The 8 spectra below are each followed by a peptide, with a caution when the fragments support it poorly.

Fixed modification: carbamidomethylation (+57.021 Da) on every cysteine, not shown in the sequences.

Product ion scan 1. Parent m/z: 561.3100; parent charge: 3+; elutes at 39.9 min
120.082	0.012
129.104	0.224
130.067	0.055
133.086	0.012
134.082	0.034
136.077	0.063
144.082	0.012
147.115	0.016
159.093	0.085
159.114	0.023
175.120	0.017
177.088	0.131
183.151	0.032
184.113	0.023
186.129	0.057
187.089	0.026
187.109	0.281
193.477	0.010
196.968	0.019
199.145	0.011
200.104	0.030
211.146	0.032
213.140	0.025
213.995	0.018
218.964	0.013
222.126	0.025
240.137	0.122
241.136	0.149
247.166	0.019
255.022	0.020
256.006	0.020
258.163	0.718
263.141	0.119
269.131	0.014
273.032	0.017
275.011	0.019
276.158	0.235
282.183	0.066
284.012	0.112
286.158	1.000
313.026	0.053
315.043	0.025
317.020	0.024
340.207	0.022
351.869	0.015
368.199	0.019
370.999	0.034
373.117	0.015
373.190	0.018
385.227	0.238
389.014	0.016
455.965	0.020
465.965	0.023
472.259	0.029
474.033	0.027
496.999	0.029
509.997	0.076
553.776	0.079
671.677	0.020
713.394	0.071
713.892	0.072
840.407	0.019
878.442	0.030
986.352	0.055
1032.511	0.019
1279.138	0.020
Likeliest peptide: (+42.01)-RTIPWLENRTPEK
Reliability: high, 85%
Error: +8.0 ppm
Matched intensity: 18%
From protein: Alpha-actinin-2 (ACTN2, P35609)
Taxon: Homo sapiens
Matched peaks:
- 147.115: y1
- 276.158: y2
- 187.109: y3^2
- 129.104: y1-H2O
- 130.067: y2-NH3^2
- 159.093: immonium W

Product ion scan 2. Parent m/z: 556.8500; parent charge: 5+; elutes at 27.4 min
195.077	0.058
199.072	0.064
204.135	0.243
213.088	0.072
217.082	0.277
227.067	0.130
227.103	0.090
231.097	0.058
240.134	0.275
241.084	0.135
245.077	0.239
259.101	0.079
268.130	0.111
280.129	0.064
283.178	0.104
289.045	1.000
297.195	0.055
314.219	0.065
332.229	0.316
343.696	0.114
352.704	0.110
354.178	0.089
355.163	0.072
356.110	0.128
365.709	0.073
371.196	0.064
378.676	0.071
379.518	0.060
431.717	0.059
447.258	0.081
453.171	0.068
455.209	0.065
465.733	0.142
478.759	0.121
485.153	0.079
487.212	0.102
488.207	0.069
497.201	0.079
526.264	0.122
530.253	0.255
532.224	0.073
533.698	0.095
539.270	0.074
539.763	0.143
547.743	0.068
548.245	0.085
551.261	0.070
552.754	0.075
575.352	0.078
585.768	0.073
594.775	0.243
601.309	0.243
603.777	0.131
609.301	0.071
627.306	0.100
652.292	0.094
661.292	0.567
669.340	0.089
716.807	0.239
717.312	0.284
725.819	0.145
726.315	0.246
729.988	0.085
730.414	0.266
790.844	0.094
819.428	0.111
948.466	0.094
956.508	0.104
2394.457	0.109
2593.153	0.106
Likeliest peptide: NGSLDSPGKQDTEEDEEEDEKDKGK with an M+1 precursor
Reliability: high, 90%
Matched intensity: 42%
From protein: Nuclear migration protein nudC (NUDC, Q9Y266)
Taxon: Homo sapiens
Matched peaks:
- 204.135: y2
- 332.229: y3
- 447.258: y4
- 575.352: y5
- 352.704: y6^2
- 819.428: y7
- 948.466: y8
- 603.777: y10^2
- 661.292: y11^2
- 725.819: y12^2
- 259.101: b3
- 487.212: b5
- 314.219: y3-H2O
- 343.696: y6-H2O^2
- 465.733: y8-H2O^2
- 530.253: y9-H2O^2
- 594.775: y10-H2O^2
- 652.292: y11-H2O^2
- 716.807: y12-H2O^2
- 717.312: y12-NH3^2
- 354.178: b4-H2O
- 355.163: b4-NH3
- 283.178: PGK internal
- 526.264: PGKQD internal
- 726.315: y12^2 isotope

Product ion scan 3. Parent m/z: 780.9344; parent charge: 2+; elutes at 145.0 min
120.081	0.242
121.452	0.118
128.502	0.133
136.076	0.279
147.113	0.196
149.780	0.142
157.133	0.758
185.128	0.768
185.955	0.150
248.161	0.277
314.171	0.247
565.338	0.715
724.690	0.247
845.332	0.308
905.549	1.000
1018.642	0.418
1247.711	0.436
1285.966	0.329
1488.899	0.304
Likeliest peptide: LAENN(+0.98)INLIFAVTK
Reliability: low, 55%
Other contenders: LAEN(+0.98)NINLIFAVTK - low, 45%
The peaks do not settle the modification site.
From protein: Integrin beta-5 (ITGB5, P18084)
Taxon: Homo sapiens
Matched peaks (first sequence):
- 147.113: y1
- 248.161: y2
- 565.338: y5
- 905.549: y8
- 1018.642: y9
- 1247.711: y11
- 185.128: b2
- 314.171: b3
- 157.133: a2
- 120.081: immonium F

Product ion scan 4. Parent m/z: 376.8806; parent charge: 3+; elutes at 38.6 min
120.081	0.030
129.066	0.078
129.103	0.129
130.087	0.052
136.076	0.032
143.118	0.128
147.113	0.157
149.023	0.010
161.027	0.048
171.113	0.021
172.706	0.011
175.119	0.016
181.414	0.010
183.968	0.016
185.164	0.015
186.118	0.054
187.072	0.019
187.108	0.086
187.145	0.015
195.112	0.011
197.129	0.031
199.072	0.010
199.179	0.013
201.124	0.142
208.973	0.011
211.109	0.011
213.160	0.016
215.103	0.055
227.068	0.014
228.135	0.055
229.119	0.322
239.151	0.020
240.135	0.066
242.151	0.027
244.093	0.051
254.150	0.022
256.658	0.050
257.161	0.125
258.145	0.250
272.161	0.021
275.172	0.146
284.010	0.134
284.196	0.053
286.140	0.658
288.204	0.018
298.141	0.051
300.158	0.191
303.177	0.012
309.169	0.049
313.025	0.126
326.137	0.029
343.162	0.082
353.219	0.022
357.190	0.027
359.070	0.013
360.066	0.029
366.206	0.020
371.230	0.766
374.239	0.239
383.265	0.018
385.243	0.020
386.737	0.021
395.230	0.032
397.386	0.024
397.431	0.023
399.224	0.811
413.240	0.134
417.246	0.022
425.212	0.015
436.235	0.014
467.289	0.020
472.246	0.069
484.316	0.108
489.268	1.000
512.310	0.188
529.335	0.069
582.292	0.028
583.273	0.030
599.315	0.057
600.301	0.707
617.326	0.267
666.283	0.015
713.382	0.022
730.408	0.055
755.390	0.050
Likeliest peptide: VEGILQDVQK
Reliability: very high, 99%
Error: +1.2 ppm
Matched intensity: 83%
From protein: DNA-binding protein RFX5 (RFX5, P48382)
Taxon: Homo sapiens
Matched peaks:
- 147.113: y1
- 275.172: y2
- 374.239: y3
- 489.268: y4
- 617.326: y5
- 309.169: y5^2
- 730.408: y6
- 229.119: b2
- 286.140: b3
- 399.224: b4
- 512.310: b5
- 755.390: b7
- 129.103: y1-H2O
- 130.087: y1-NH3
- 257.161: y2-H2O
- 472.246: y4-NH3
- 599.315: y5-H2O
- 600.301: y5-NH3
- 300.158: y5-H2O^2
- 713.382: y6-NH3
- 211.109: b2-H2O
- 201.124: a2
- 258.145: a3
- 371.230: a4
- 484.316: a5
- 143.118: GI-CO internal
- 171.113: GI internal
- 187.072: EG internal
- 187.108: DV-CO internal
- 215.103: DV internal
- 228.135: VQ internal
- 242.151: LQ internal
- 244.093: QD internal
- 284.196: GIL internal
- 343.162: QDV internal
- 413.240: EGIL internal

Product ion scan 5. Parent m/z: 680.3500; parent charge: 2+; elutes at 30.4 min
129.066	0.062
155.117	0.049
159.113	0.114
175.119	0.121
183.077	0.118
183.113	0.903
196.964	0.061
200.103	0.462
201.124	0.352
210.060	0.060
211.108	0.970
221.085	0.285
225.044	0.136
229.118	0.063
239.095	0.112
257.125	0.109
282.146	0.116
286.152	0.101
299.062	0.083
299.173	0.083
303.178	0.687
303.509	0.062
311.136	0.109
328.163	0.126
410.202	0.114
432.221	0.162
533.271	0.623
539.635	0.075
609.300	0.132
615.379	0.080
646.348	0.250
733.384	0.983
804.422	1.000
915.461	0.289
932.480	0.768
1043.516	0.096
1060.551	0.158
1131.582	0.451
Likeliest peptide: (+42.01)-SVAQQASLTEQR
Reliability: very high, 99%
Error: +4.7 ppm
Matched intensity: 78%
From protein: Rap1 GTPase-GDP dissociation stimulator 1 (RAP1GDS1, P52306)
Taxon: Homo sapiens
Matched peaks:
- 175.119: y1
- 303.178: y2
- 432.221: y3
- 533.271: y4
- 646.348: y5
- 733.384: y6
- 804.422: y7
- 932.480: y8
- 1060.551: y9
- 1131.582: y10
- 229.118: b2
- 286.152: y2-NH3
- 915.461: y8-NH3
- 1043.516: y9-NH3
- 211.108: b2-H2O
- 282.146: b3-H2O
- 410.202: b4-H2O
- 609.300: b6-H2O
- 201.124: a2
- 200.103: AQ internal
- 257.125: QQ internal
- 299.173: VAQ internal
- 328.163: AQQ internal

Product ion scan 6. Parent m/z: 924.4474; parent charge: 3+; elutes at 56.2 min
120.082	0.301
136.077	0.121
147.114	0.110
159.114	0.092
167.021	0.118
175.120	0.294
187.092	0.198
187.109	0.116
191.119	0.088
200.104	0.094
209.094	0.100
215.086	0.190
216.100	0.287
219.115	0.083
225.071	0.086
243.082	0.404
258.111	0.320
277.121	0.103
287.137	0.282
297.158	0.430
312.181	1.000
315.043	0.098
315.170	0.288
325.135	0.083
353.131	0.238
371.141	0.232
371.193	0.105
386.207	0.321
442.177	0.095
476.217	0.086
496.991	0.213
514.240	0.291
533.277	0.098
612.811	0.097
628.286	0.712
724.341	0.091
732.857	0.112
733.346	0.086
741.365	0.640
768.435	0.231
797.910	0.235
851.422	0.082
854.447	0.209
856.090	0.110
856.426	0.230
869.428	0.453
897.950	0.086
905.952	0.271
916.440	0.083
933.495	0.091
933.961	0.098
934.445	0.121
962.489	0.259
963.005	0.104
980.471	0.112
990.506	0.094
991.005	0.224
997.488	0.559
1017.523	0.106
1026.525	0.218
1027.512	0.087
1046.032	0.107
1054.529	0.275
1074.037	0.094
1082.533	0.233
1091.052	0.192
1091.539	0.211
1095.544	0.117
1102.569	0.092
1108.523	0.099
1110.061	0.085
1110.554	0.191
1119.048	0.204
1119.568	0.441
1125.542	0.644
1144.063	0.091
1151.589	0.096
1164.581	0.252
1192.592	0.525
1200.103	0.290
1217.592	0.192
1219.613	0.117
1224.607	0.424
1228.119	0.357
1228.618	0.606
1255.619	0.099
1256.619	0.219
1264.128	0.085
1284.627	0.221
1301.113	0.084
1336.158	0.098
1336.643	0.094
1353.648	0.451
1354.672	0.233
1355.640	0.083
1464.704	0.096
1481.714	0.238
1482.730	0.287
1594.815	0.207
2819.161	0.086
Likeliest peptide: VSQAFEQLCLLQEVQQQLNSDHR with an M+1 precursor
Reliability: high, 90%
Matched intensity: 58%
From protein: Tektin-2 (TEKT2, Q9UIF3)
Taxon: Homo sapiens
Matched peaks:
- 175.120: y1
- 312.181: y2
- 514.240: y4
- 628.286: y5
- 741.365: y6
- 371.193: y6^2
- 869.428: y7
- 997.488: y8
- 1125.542: y9
- 1224.607: y10
- 612.811: y10^2
- 1353.648: y11
- 1481.714: y12
- 1594.815: y13
- 797.910: y13^2
- 854.447: y14^2
- 991.005: y16^2
- 1119.568: y18^2
- 1228.618: y20^2
- 1336.158: y22^2
- 187.109: b2
- 315.170: b3
- 386.207: b4
- 533.277: b5
- 724.341: y6-NH3
- 851.422: y7-H2O
- 980.471: y8-NH3
- 1108.523: y9-NH3
- 1336.643: y11-NH3
- 1464.704: y12-NH3
- 732.857: y12-NH3^2
- 1046.032: y17-H2O^2
- 1110.554: y18-H2O^2
- 1219.613: y20-H2O^2
- 297.158: b3-H2O
- 159.114: a2
- 191.119: AF-CO internal
- 200.104: QA internal
- 216.100: SQ internal
- 219.115: AF internal
- 258.111: EQ internal
- 277.121: FE internal
- 287.137: SQA internal
- 476.217: QAFE internal
- 120.082: immonium F
- 1482.730: y12 isotope

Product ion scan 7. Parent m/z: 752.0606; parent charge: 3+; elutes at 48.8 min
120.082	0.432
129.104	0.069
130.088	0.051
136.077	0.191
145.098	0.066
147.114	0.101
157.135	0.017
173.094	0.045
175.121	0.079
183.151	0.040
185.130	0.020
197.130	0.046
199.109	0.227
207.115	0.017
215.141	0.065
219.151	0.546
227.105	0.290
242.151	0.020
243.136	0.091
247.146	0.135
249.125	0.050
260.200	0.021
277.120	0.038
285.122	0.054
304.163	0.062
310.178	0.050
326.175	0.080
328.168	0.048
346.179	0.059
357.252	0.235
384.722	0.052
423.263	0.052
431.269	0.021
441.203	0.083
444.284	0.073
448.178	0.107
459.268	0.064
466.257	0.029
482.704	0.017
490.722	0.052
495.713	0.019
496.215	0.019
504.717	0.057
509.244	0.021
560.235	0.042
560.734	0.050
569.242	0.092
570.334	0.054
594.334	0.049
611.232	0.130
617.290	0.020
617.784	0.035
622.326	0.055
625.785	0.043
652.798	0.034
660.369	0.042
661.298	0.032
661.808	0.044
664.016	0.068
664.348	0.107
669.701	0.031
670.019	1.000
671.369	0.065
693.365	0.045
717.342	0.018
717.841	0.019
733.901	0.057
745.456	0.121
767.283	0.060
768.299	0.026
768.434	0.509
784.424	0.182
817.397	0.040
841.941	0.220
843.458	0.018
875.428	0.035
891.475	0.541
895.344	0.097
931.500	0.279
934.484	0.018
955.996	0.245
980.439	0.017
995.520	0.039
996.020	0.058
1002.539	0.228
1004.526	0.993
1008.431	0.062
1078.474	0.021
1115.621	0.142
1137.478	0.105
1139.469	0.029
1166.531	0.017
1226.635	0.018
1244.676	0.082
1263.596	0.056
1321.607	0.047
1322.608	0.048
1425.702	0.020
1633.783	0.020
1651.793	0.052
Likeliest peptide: FVPEVDTFTRTTN(+0.98)STLSPLK
Reliability: very high, 99%
Error: +3.1 ppm
Matched intensity: 51%
From protein: Tektin-2 (TEKT2, Q9UIF3)
Taxon: Homo sapiens
Matched peaks:
- 147.114: y1
- 260.200: y2
- 357.252: y3
- 444.284: y4
- 745.456: y7
- 660.369: y12^2
- 733.901: y13^2
- 784.424: y14^2
- 841.941: y15^2
- 891.475: y16^2
- 955.996: y17^2
- 1004.526: y18^2
- 670.019: y18^3
- 247.146: b2
- 129.104: y1-H2O
- 130.088: y1-NH3
- 843.458: y8-NH3
- 995.520: y18-H2O^2
- 996.020: y18-NH3^2
- 219.151: a2
- 326.175: VPE internal
- 441.203: PEVD internal
- 120.082: immonium F

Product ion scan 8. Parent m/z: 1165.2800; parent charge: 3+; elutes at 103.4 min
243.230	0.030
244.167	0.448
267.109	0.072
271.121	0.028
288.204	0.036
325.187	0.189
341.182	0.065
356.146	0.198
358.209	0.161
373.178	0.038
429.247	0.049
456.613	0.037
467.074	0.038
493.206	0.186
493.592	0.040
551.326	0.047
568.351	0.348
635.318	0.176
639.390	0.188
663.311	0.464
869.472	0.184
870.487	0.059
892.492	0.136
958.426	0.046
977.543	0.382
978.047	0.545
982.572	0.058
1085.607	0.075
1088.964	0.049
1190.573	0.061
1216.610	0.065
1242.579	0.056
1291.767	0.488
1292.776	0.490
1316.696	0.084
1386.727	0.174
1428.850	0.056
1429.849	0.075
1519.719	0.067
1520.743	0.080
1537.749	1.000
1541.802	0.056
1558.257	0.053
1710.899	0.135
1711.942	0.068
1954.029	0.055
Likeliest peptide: (+43.01)-IWHHTFYNELRVAPEEHPVLLTEAPLNPK
Reliability: high, 90%
Error: +6.8 ppm
Matched intensity: 58%
Matched peaks:
- 244.167: y2
- 358.209: y3
- 568.351: y5
- 639.390: y6
- 869.472: y8
- 982.572: y9
- 1291.767: y12
- 1428.850: y13
- 892.492: y16^2
- 1954.029: y18
- 977.543: y18^2
- 341.182: y3-NH3
- 551.326: y5-NH3
- 325.187: PLN internal
- 356.146: PEE internal
- 493.206: PEEH internal
- 978.047: y18^2 isotope
- 1292.776: y12 isotope
- 1429.849: y13 isotope

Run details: Sample species: Homo sapiens. Protease for the digest: trypsin. Acquired with HCD fragmentation.